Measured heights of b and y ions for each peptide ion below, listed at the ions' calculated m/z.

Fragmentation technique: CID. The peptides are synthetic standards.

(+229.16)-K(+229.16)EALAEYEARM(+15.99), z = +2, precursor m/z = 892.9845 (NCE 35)
393.191	14	y(3)
486.318	2	b(5)++
522.234	1	y(4)
550.839	8	b(6)++
587.428	17	b(1)
632.371	6	b(7)++
685.297	15	y(5)
696.892	16	b(8)++
716.471	21	b(2)
732.411	17	b(9)++
787.508	12	b(3)
810.461	100	b(10)++
814.340	15	y(6)
885.377	5	y(7)
900.592	6	b(4)
971.629	12	b(5)
998.461	3	y(8)
1069.498	12	y(9)
1100.672	45	b(6)
1198.541	10	y(10)
1263.735	8	b(7)
1392.777	54	b(8)
1463.815	5	b(9)

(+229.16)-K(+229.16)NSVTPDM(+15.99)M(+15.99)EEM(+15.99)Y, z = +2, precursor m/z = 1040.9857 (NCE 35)
587.428	9	b(1)
600.853	18	b(7)++
701.471	9	b(2)
812.410	18	b(10)++
876.931	36	b(11)++
881.273	18	y(6)
887.571	55	b(4)
950.449	36	b(12)++
988.619	100	b(5)
1093.352	27	y(8)
1194.400	18	y(9)
1200.699	64	b(7)

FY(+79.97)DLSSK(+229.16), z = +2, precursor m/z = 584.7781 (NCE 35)
376.276	32	y(1)
391.105	20	b(2)
463.308	63	y(2)
506.132	58	b(3)
511.244	1	y(6)++
550.340	100	y(3)
619.216	45	b(4)
663.424	18	y(4)
706.248	16	b(5)
778.451	30	y(5)
793.280	5	b(6)

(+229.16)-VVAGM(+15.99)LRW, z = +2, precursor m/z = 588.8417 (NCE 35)
329.239	3	b(1)
428.307	1	b(2)
486.797	5	b(7)++
556.366	100	b(4)
703.401	1	b(5)
848.445	3	y(7)

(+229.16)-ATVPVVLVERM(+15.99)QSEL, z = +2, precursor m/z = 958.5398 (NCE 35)
301.207	17	b(1)
402.255	52	b(2)
501.323	100	b(3)
598.376	4	b(4)
647.408	12	b(10)++
697.445	24	b(5)
708.382	1	y(12)++
720.926	4	b(11)++
757.916	4	y(13)++
779.372	17	y(6)
784.955	11	b(12)++
796.513	36	b(6)
828.471	20	b(13)++
892.993	68	b(14)++
908.414	9	y(7)
909.597	28	b(7)
1007.483	10	y(8)
1008.665	23	b(8)
1120.567	12	y(9)
1137.708	24	b(9)
1219.635	8	y(10)
1293.809	4	b(10)
1318.703	3	y(11)
1415.756	85	y(12)
1514.825	6	y(13)
1615.872	9	y(14)

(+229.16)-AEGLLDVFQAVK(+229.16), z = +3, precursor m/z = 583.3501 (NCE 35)
337.724	7	y(4)++
376.276	100	y(1)
411.258	14	y(5)++
475.344	91	y(2)
487.271	5	b(3)
546.381	42	y(3)
574.847	26	y(8)++
600.355	5	b(4)
659.900	2	y(10)++
674.440	12	y(4)
713.440	5	b(5)
821.508	7	y(5)
828.466	12	b(6)
927.535	30	b(7)
1074.603	7	b(8)

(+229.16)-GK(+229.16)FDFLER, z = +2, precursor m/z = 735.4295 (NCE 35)
287.192	1	b(1)
417.246	2	y(3)
453.776	16	b(4)++
527.310	3	b(5)++
564.314	100	y(4)
583.852	6	b(6)++
592.337	2	y(7)++
644.450	4	b(2)
648.374	16	b(7)++
679.341	2	y(5)
791.518	2	b(3)
826.409	3	y(6)
906.545	96	b(4)
1053.613	2	b(5)
1166.697	3	b(6)
1295.740	24	b(7)

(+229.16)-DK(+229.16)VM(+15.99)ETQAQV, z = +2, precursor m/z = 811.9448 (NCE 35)
345.197	11	b(1)
539.304	6	b(5)++
589.828	6	b(6)++
639.850	6	y(9)++
653.857	33	b(7)++
689.376	44	b(8)++
702.455	3	b(2)
753.405	100	b(9)++
801.523	3	b(3)
948.559	3	b(4)
1077.601	3	b(5)
1178.649	3	b(6)
1278.693	6	y(9)
1306.708	3	b(7)
1377.745	6	b(8)

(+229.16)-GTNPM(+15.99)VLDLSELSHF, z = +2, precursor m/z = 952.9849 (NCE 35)
502.282	67	b(3)
719.336	33	y(6)
832.420	100	y(7)
845.439	67	b(6)
870.445	100	b(14)++
1073.550	100	b(8)
1186.634	67	b(9)
1402.708	33	b(11)
1403.688	33	y(12)
1515.793	67	b(12)
1602.825	67	b(13)

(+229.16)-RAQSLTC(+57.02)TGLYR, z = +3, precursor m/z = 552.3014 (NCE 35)
175.119	15	y(1)
193.639	2	b(1)++
229.158	3	b(2)++
293.187	5	b(3)++
305.171	2	y(5)++
336.703	17	b(4)++
338.182	7	y(2)
385.187	3	y(6)++
386.271	3	b(1)
393.245	15	b(5)++
435.711	14	y(7)++
443.769	13	b(6)++
451.266	9	y(3)
457.308	9	b(2)
492.253	8	y(8)++
508.288	49	y(4)
523.784	17	b(7)++
535.769	26	y(9)++
574.308	16	b(8)++
585.367	9	b(3)
599.798	4	y(10)++
602.819	93	b(9)++
609.336	37	y(5)
635.316	3	y(11)++
659.361	100	b(10)++
672.399	5	b(4)
740.893	37	b(11)++
769.366	40	y(6)
785.483	8	b(5)
870.414	37	y(7)
886.531	2	b(6)
983.498	5	y(8)
1070.530	3	y(9)
1204.631	3	b(9)
1317.715	1	b(10)

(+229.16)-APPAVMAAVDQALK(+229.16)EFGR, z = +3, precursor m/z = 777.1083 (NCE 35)
232.140	1	y(2)
301.207	24	b(1)
379.209	15	y(3)
433.258	4	y(5)++
489.800	6	y(6)++
508.251	7	y(4)
525.319	4	y(7)++
566.350	10	b(4)
589.348	68	y(8)++
646.862	5	y(9)++
665.418	30	b(5)
696.396	7	y(10)++
731.914	8	y(11)++
767.433	8	y(12)++
796.459	6	b(6)
832.953	11	y(13)++
865.509	7	y(5)
867.496	6	b(7)
882.487	10	y(14)++
911.537	15	b(14)++
918.006	5	y(15)++
938.533	8	b(8)
966.532	20	y(16)++
976.058	15	b(15)++
978.593	7	y(6)
1015.059	100	y(17)++
1037.602	5	b(9)
1049.630	11	y(7)
1078.103	15	b(17)++
1152.628	30	b(10)
1177.689	12	y(8)
1292.716	10	y(9)
1351.724	1	b(12)
1391.784	5	y(10)
1462.822	5	y(11)
1464.808	1	b(13)
1533.859	3	y(12)
1664.899	2	y(13)

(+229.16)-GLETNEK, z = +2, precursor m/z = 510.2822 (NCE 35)
147.113	4	y(1)
246.127	3	y(4)++
276.155	11	y(2)
287.192	5	b(1)
367.190	4	y(6)++
390.198	12	y(3)
400.276	24	b(2)
491.246	100	y(4)
529.318	82	b(3)
620.289	4	y(5)
630.366	49	b(4)
733.373	3	y(6)
744.409	72	b(5)
873.452	85	b(6)

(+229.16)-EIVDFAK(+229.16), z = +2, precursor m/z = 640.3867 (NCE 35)
359.213	27	b(1)
376.276	20	y(1)
447.313	14	y(2)
472.297	28	b(2)
571.365	22	b(3)
594.381	100	y(3)
686.392	97	b(4)
709.408	28	y(4)
808.477	30	y(5)
833.461	29	b(5)
904.498	13	b(6)
921.561	27	y(6)

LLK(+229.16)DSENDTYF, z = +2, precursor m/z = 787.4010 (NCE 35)
329.150	8	y(2)
430.197	2	y(3)
458.271	1	b(6)++
515.293	1	b(7)++
545.224	1	y(4)
572.806	6	b(8)++
584.433	11	b(3)
623.330	27	b(9)++
659.267	2	y(5)
674.317	5	y(9)++
699.460	9	b(4)
704.862	100	b(10)++
875.342	2	y(7)
915.535	8	b(6)
990.369	3	y(8)
1029.578	4	b(7)
1144.605	8	b(8)
1245.652	14	b(9)